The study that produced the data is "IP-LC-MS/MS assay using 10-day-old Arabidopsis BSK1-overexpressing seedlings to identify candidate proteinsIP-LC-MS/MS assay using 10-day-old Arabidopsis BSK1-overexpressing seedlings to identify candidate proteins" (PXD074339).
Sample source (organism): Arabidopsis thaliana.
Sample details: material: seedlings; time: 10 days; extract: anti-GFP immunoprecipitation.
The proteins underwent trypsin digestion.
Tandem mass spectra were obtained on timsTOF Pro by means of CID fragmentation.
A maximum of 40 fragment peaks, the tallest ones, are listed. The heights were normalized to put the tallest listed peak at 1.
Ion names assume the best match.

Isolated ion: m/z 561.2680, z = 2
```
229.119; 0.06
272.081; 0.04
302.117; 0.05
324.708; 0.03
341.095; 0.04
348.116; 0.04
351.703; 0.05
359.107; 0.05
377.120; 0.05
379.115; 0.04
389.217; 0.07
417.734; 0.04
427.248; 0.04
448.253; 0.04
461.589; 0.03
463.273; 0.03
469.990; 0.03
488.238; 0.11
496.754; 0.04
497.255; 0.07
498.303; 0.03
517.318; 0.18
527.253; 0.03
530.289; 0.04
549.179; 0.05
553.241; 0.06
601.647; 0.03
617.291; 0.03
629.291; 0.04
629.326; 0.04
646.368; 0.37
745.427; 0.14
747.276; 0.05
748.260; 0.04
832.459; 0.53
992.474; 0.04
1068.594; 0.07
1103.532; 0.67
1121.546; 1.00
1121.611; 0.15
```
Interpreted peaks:
ion	m/z
y3	389.217
y4	517.318
y5	646.368
y6	745.427
y7	832.459
y8	992.474
y8 2+	496.754
b3	377.120
y5-NH3	629.326
y8-NH3 2+	488.238
b3-H2O	359.107
Candidate peptides:
#1 EC(cam)SVEKVDR [99%]
Calculated monoisotopic mass: 1120.5183 Da | Precursor error: +2.8 ppm | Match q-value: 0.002